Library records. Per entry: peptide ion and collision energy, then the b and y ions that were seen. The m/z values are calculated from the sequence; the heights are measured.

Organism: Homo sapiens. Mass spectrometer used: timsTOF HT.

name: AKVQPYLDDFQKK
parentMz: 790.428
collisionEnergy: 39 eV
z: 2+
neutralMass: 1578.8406
peaks:
  299.2078: 0.723  # b3
  427.2664: 0.475  # b4
  550.3348: 1.000  # y4
  665.3617: 0.426  # y5
  780.3887: 0.782  # y6
  893.4727: 0.416  # y7
  1030.5204: 0.307  # b9
  1056.5360: 0.446  # y8
  1153.5887: 0.475  # y9
  1177.5887: 0.376  # b10
  1281.6473: 0.634  # y10

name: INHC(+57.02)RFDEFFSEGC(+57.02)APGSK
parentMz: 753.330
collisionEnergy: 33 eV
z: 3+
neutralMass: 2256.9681
peaks:
  388.2191: 0.970  # y4
  520.2293: 0.420  # y10 2+
  536.7351: 0.700  # b8 2+
  610.2693: 0.810  # b9 2+
  676.3083: 0.520  # y7
  683.8035: 0.670  # b10 2+
  727.3195: 0.770  # b11 2+
  789.3325: 0.650  # y14 2+
  791.8408: 0.600  # b12 2+
  805.3509: 0.340  # y8
  828.3934: 0.560  # b6
  867.3831: 1.000  # y15 2+
  892.3829: 0.400  # y9
  935.8854: 0.770  # b15 2+
  943.4203: 0.600  # b7
  947.3984: 0.440  # y16 2+
  1015.9278: 0.810  # y17 2+
  1039.4513: 0.350  # y10
  1056.4386: 0.310  # b18 2+
  1072.4629: 0.330  # b8

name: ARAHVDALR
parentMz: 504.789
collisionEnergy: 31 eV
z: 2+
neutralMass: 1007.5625
peaks:
  228.1455: 0.106  # b2
  288.2030: 0.066  # y2
  299.1826: 0.083  # b3
  359.2401: 0.709  # y3
  436.2415: 0.193  # b4
  474.2671: 0.379  # y4
  535.3099: 0.160  # b5
  573.3355: 0.494  # y5
  650.3369: 1.000  # b6
  710.3944: 0.212  # y6
  721.3740: 0.186  # b7
  781.4315: 0.425  # y7
  834.4581: 0.120  # b8

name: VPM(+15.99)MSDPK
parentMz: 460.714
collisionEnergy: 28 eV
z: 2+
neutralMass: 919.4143
peaks:
  244.1656: 1.000  # y2
  344.1638: 0.427  # b3
  562.2364: 0.292  # b5
  577.2650: 0.433  # y5
  677.2633: 0.393  # b6
  821.3532: 0.360  # y7

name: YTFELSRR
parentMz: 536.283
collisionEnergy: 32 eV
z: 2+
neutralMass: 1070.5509
peaks:
  265.1183: 0.227  # b2
  331.2201: 0.203  # y2
  412.1867: 0.276  # b3
  418.2521: 0.632  # y3
  531.3362: 0.436  # y4
  541.2293: 0.497  # b4
  660.3787: 0.251  # y5
  741.3454: 0.221  # b6
  807.4471: 0.718  # y6
  897.4465: 1.000  # b7
  908.4948: 0.853  # y7

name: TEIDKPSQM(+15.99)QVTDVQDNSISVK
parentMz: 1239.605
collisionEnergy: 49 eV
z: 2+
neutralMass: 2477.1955
peaks:
  459.2086: 0.443  # b4
  587.3035: 0.739  # b5
  647.3723: 1.000  # y6
  762.3992: 0.682  # y7
  890.4578: 0.750  # y8
  899.4469: 0.375  # b8
  989.5262: 0.830  # y9

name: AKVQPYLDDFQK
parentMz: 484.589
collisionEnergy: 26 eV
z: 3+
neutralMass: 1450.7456
peaks:
  200.1394: 0.071  # b2
  214.1368: 0.078  # b4 2+
  262.6632: 0.086  # b5 2+
  269.1370: 0.079  # y4 2+
  275.1714: 0.052  # y2
  299.2078: 0.091  # b3
  344.1949: 0.067  # b6 2+
  383.1925: 0.069  # y6 2+
  422.2398: 0.267  # y3
  427.2664: 0.466  # b4
  464.7242: 0.050  # y7 2+
  513.2505: 0.204  # y8 2+
  524.3191: 0.334  # b5
  537.2667: 0.244  # y4
  652.2937: 1.000  # y5
  653.3273: 0.045  # b11 2+
  687.3824: 0.377  # b6
  690.8615: 0.064  # y11 2+
  765.3777: 0.581  # y6
  800.4665: 0.095  # b7
  915.4935: 0.078  # b8
  928.4411: 0.113  # y7
  1025.4939: 0.060  # y8
  1030.5204: 0.037  # b9
  1177.5887: 0.043  # b10